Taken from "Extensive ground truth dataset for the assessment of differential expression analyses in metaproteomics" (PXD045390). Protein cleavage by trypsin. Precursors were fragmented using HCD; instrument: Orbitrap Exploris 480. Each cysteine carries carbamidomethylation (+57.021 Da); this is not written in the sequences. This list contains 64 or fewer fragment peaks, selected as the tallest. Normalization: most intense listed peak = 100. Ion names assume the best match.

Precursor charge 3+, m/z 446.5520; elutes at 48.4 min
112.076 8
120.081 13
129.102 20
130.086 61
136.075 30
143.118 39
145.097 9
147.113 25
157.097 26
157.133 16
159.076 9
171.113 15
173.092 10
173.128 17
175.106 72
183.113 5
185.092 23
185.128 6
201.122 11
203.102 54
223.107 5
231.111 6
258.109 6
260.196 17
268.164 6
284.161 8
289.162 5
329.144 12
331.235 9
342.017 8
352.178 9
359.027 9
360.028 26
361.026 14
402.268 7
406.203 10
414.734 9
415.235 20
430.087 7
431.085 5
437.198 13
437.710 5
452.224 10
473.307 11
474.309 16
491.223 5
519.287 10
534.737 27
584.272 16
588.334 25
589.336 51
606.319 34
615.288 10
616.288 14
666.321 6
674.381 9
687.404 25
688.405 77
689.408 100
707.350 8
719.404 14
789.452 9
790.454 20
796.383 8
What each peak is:
  352.178 y6^2
  491.223 y8^2
  534.737 y9^2
  584.272 y10^2
  171.113 b2
  615.288 y5-17
  143.118 a2
  136.075 imm Y
Top hit: GLVSYDADDARR
Certainty: probable
Modified residues: none; Calculated monoisotopic mass: 1336.6371 Da; Mass error: -2.2 ppm; Matched intensity: 13%; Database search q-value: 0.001; Neutral mass: 1336.634 Da; Order taken from the database: G1-L2, Y5-D6, A7-R12
Probable second peptide in the scan: TTVDAAALK, 2+, precursor 445.25. Ions: y1 147.113, b2 203.102, y2 260.196, y3 331.235, y4 402.268, y5 473.307, y6 588.334, y7 687.404